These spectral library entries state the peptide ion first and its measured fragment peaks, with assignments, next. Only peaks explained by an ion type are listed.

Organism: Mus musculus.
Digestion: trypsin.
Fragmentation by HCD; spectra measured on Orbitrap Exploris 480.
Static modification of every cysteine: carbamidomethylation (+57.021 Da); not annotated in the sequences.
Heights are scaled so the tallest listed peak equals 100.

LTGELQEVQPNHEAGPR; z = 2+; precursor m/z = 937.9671
175.119(19.8) (y(1))
215.139(7.9) (b(2))
242.150(7.5) (internal LQ)
254.149(7.8) (b(3)-H2O)
288.119(12.8) (internal TGE)
300.155(7.0) (internal GEL)
329.191(7.0) (y(3))
371.192(7.0) (internal ELQ)
373.207(8.0) (a(4))
383.193(5.7) (b(4)-H2O)
400.230(14.0) (y(4))
401.202(21.7) (b(4))
529.272(11.6) (y(5))
666.331(7.2) (y(6))
737.871(7.2) (y(13) 2+)
771.389(6.3) (b(7))
877.426(100.0) (y(8))
987.472(5.7) (y(9)-H2O)
988.462(15.2) (y(9)-NH3)
1005.486(44.6) (y(9))
1104.552(34.8) (y(10))
1233.600(32.8) (y(11))
1361.654(22.6) (y(12))
1474.741(6.6) (y(13))
1475.719(5.9) (b(13))
ID confidence: 99%